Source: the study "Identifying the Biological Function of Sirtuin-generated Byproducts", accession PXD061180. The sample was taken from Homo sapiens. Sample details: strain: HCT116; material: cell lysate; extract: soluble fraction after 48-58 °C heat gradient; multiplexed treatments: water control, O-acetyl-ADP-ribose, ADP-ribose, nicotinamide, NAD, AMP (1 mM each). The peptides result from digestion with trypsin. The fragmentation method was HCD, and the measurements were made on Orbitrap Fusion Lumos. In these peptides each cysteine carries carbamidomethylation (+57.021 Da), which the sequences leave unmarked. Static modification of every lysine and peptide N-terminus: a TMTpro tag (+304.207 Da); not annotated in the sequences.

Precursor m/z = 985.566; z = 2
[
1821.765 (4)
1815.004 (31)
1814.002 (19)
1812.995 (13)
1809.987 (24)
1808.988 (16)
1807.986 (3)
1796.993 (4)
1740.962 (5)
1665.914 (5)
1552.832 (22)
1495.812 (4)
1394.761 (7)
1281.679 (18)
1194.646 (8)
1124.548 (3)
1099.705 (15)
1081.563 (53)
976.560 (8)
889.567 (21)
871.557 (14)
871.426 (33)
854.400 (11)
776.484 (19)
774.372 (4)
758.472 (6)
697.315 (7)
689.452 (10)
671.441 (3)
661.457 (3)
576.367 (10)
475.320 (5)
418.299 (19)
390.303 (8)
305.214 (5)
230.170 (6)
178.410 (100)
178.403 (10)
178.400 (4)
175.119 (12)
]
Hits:
1. LGTLSLPLPPAQTSDR | high, 99%
Mods: only the fixed ones; Molecular formula: C81[13C]7H149N21[15N]2O27; Explained intensity: 56%; Bonds covered: 9 of 15; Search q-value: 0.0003; Species: Homo sapiens; Neutral mass: 1969.117 Da; Residues the ladder does not order: P7-L8, P10-D15
Assigned peaks: 1081.563 (y10), 871.426 (y8), 1552.832 (y15), 889.567 (b6), 418.299 (b1), 776.484 (b5), 1281.679 (y12), 1099.705 (b8), 871.557 (b6-H2O), 175.119 (y1), 854.400 (y8-NH3), 689.452 (b4), 576.367 (b3), 1194.646 (y11), 976.560 (p-H2O^2+), 390.303 (a1), 1394.761 (y13), 758.472 (b5-H2O), 305.214 (cleaved tag), 475.320 (b2), 1495.812 (y14), 774.372 (y7), 661.457 (a4), 671.441 (b4-H2O)